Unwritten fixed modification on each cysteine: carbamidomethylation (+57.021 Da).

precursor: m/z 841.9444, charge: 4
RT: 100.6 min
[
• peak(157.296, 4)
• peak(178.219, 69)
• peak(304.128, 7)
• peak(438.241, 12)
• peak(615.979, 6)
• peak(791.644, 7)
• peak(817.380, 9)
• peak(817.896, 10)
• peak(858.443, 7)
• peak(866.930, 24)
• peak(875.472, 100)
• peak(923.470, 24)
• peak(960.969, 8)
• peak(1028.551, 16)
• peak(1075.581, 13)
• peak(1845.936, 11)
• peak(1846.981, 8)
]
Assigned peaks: 438.241 is y7^2; 615.979 is b16^3; 817.380 is b14^2; 858.443 is y7-NH3; 866.930 is b15^2; 875.472 is y7; 923.470 is b16^2; 1028.551 is b18^2; 1075.581 is y9; 1845.936 is b16
Leading candidate: DIAK(+114.04)HLPDGCPAMLVLPLYASLPYAQQLR
Confidence: 60%
Neutral mass: 3363.748 Da

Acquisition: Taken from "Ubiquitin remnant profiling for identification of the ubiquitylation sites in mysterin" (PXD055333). Taxonomy: Homo sapiens. Sample conditions: strain: HEK293T; material: cells; genotype: mysterin RING finger mutant (H4014N) overexpression; extract: K-ε-GG ubiquitin remnant peptide enrichment. Proteolytic enzyme: trypsin. Setup: Orbitrap Fusion Lumos, HCD.